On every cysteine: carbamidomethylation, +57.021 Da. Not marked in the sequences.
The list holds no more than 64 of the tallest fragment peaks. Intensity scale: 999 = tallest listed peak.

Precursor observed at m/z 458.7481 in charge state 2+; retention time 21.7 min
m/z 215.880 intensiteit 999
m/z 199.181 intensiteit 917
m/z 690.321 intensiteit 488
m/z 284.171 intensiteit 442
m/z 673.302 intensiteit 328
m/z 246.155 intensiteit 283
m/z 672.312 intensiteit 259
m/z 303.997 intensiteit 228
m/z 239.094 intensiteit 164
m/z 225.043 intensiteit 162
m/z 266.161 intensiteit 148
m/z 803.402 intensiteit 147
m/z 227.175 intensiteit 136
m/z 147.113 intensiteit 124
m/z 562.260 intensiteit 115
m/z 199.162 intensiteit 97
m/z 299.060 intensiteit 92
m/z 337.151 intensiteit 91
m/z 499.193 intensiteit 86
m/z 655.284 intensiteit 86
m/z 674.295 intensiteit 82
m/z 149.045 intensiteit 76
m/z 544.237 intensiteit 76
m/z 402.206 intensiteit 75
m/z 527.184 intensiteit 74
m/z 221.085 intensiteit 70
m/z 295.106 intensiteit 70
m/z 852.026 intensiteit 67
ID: LIQYDHK
Certainty: 99%
PTMs: none
Calculated mass: 915.4814 Da
Intensity explained: 55%
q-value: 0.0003
Source protein: Recoverin 3 (rcvrn3, Q1LUD3)
Protein positions: 185-191
Order taken from the database: Y4-D5
Ion assignments: {"147.113": "y1", "284.171": "y2", "562.260": "y4", "690.321": "y5", "803.402": "y6", "402.206": "y6++", "227.175": "b2", "266.161": "y2-H2O", "672.312": "y5-H2O", "673.302": "y5-NH3", "337.151": "y5-NH3++", "199.181": "a2"}

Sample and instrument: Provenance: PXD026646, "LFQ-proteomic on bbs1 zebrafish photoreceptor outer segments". The sample comes from Danio rerio. Sample details: material: photoreceptor outer segments (retina); genotype: bbs1 knockout; time: adult, 5 months; extract: sucrose gradient enriched outer segments. Digestion protease: trypsin. Fragmentation by HCD; spectra measured on Q Exactive HF.